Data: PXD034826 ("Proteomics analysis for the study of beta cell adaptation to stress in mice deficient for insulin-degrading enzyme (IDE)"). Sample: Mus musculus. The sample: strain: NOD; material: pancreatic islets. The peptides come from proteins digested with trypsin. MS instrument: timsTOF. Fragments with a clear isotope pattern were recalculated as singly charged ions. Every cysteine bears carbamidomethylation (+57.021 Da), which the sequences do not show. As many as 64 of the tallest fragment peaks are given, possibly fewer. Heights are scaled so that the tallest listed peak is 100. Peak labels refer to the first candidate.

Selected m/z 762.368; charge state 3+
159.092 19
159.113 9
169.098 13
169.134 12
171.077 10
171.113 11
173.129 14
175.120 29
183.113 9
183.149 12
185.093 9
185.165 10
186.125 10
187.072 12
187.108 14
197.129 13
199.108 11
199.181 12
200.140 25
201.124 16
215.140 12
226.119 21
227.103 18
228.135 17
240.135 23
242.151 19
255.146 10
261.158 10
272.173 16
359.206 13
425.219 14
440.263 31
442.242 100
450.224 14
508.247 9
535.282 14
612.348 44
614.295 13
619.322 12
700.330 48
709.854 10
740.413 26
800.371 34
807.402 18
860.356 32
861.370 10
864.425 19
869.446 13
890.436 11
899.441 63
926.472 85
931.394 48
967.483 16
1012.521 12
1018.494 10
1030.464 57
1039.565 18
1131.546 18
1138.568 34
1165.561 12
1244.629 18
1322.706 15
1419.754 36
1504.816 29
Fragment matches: [(159.092, "Imm-W"), (175.120, "y1"), (255.146, "y2-NH3"), (272.173, "y2"), (359.206, "y3"), (450.224, "b7(2+)"), (535.282, "b9(2+)"), (614.295, "b5"), (619.322, "b11-H2O(2+)"), (700.330, "y6"), (800.371, "b6"), (860.356, "y7"), (899.441, "b7"), (931.394, "y8"), (1012.521, "b8"), (1030.464, "y9"), (1138.568, "b10-H2O")]
Peptide matches: {"RQEEAWVIGSVVACPEDSPR": "very strong, 99%"}
Mods: only the fixed ones
Elemental formula: C97H153N29O33S
Calculated monoisotopic mass: 2284.0906 Da
Intensity explained: 34%
Bond coverage: 12 of 19
Residues whose order the peaks leave open: R1-A5, S10-V11, P15-D17